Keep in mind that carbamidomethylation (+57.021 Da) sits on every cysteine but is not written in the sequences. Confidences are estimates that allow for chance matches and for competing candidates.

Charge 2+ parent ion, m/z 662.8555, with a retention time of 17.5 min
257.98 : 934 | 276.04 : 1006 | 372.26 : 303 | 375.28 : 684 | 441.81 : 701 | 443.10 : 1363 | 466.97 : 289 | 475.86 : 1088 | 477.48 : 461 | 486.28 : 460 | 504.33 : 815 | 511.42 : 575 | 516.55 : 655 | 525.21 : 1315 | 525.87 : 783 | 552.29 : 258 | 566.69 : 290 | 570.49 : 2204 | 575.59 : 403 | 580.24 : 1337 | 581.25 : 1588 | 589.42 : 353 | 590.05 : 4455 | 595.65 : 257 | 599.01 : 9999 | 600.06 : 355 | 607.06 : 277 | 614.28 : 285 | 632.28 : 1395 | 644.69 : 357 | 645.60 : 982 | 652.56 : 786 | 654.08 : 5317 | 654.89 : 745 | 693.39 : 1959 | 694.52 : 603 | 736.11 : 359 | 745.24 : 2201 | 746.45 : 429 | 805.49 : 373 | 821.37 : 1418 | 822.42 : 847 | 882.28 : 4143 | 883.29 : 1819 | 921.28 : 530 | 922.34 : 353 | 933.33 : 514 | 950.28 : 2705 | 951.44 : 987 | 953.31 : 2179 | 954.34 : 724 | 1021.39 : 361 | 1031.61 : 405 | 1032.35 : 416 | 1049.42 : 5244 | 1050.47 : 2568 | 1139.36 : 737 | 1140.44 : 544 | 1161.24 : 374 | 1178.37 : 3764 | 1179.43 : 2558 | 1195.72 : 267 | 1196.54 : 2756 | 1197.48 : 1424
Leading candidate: KGWAHLQEVEK
Confidence: near certain
Runners-up: -
PTMs: none
Precursor mass error: +2.2 ppm
Bond coverage: 10 of 10
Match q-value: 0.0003
Protein: methylmalonyl-CoA mutase (Amuc_1983, B2UNS8)
Residues: 410-420
Species: Akkermansia muciniphila
Observed mass: 1323.696 Da
Interpreted peaks: 257.98 -> y2-H2O, 276.04 -> y2, 372.26 -> b3, 375.28 -> y3, 441.81 -> y7^2, 443.10 -> b4, 475.86 -> b8^2, 504.33 -> y4, 525.21 -> b9^2, 570.49 -> y9^2, 580.24 -> b5, 590.05 -> b10^2 or y10-H2O^2, 599.01 -> y10^2, 614.28 -> y5-H2O, 632.28 -> y5, 654.08 -> precursor-H2O^2, 693.39 -> b6, 694.52 -> b6 iso1, 745.24 -> y6, 821.37 -> b7, 822.42 -> b7 iso1, 882.28 -> y7, 883.29 -> y7 iso1, 933.33 -> b8-NH3, 950.28 -> b8, 951.44 -> b8 iso1, 953.31 -> y8, 954.34 -> y8 iso1, 1021.39 -> a9, 1032.35 -> b9-NH3, 1049.42 -> b9, 1050.47 -> b9 iso1, 1139.36 -> y9, 1140.44 -> y9 iso1, 1178.37 -> b10, 1179.43 -> b10 iso1, 1196.54 -> y10, 1197.48 -> y10 iso1

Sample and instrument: Sample: Akkermansia muciniphila ATCC BAA-835. Recorded for this sample: strain: Muc T (ATCC BAA-835); material: cells; genotype: wild type; medium: basal medium with 0.5% purified mucin; time: 15 h. Protein digestion was performed with trypsin. Instrument and fragmentation method: LTQ Orbitrap, CID. MS2 resolution: low (0.5 m/z tolerance).